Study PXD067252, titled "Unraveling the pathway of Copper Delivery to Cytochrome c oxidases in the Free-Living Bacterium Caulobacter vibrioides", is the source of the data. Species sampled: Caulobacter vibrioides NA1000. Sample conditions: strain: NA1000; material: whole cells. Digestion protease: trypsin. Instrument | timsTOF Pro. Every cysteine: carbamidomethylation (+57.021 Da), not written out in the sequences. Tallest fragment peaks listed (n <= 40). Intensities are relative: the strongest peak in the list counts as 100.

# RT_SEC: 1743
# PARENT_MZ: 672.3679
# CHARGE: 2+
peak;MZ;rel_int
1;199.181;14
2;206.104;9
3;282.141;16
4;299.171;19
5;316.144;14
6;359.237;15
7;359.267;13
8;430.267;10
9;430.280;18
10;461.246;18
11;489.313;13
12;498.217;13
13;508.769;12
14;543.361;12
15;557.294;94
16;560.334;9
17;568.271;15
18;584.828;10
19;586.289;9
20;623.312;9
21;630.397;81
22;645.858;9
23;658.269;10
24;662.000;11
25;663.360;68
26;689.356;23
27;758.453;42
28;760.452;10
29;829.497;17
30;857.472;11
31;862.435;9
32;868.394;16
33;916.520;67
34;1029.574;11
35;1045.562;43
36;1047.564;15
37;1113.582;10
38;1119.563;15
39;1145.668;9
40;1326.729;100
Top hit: QAVQ(deam)SAQSLALAR, probability 0.99
Calculated monoisotopic mass: 1342.7205 Da | Mass error: +0.6 ppm | Matched intensity: 47% | Taxon: Caulobacter vibrioides | Measured neutral mass: 1342.721 Da | Order not fixed by the main ion series: Q1-V3, L11-R13
Interpreted peaks: 359.237 [y3]; 430.280 [y4]; 543.361 [y5]; 630.397 [y6]; 758.453 [y7]; 829.497 [y8]; 916.520 [y9]; 1045.562 [y10]; 299.171 [b3]; 586.289 [b6]; 282.141 [b3-NH3]; 498.217 [b5-NH3]; 568.271 [b6-H2O]; 663.360 [precursor-H2O 2+]